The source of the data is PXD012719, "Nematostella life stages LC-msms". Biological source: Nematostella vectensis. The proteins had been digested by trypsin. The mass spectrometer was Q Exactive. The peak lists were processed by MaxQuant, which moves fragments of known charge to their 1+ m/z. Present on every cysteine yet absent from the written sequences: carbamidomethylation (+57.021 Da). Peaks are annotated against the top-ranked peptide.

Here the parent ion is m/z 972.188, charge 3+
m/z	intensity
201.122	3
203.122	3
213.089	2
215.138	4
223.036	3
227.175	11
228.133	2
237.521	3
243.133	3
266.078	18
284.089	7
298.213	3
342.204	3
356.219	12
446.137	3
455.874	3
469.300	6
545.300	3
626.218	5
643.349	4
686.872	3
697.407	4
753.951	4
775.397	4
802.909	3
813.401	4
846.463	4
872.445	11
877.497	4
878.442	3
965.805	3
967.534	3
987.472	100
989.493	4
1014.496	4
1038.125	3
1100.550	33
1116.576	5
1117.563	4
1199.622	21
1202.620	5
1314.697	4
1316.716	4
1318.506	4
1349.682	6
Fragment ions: internal LS 201.122, internal LE-28 215.138, b_2 227.175, internal LE 243.133, b_3 356.219, b_4 469.300, y_5 545.300, y_7 775.397, y_9 987.472, y_10 1100.550, y_11 1199.622
Interpretation: LLELPYVDTQLSMVLVLPDETEGLAR, probability 90%
Molecular formula: C131H216N30O42S
Share of listed intensity explained: 57%
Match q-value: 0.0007
Protein: Serpin domain-containing protein (NEMVEDRAFT_v1g122048, A7SKW7)
Residues: 209-234
Organism: Nematostella vectensis
Measured neutral mass: 2913.542 Da